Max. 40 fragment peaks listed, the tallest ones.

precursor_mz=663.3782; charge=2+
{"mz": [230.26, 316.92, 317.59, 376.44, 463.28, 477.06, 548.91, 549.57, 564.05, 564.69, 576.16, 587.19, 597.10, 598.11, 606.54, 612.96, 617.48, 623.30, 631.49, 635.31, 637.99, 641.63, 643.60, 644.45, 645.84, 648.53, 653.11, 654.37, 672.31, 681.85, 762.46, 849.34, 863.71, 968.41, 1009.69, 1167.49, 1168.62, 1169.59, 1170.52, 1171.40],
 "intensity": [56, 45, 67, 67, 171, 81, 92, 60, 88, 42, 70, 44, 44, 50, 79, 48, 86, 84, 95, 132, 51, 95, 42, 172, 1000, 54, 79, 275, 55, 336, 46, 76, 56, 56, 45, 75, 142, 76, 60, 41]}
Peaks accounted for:
- prec-H2O++, 654.37
- y2+, 463.28
- a4+, 635.31
- b3+, 564.05
- b2+, 477.06
- y6+, 849.34
- y3+, 576.16
- y5+, 762.46
- b1+, 316.92
Best candidate: [+229.1629]-SC[+57.0215]SVSISK[+229.1629]
ID confidence: 0.98
Could also be: -
Modifications: a TMT 6/10/11-plex tag on the N-terminus, carbamidomethylation on C2 and a TMT 6/10/11-plex tag on K8
Elemental formula: C50[13C]8H102N12[15N]2O18S
Monoisotopic mass: 1324.7426 Da
Matched intensity: 23%
Bond coverage: 5 of 7
Source protein: GTPase-activating protein BEM2/IPL2 (BEM2, P39960)
Taxon: Saccharomyces cerevisiae
Precursor neutral mass: 1324.742 Da
Residues whose order the peaks leave open: V4-S5, S7-K8

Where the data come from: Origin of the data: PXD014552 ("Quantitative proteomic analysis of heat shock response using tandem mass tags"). This one is from Saccharomyces cerevisiae. The sample: run type: fraction series; method: TMT 2-plex, multinotch SPS-MS3, Orbitrap Fusion; fraction: super-fraction 5. Expect fragment mass errors of up to 0.5 m/z.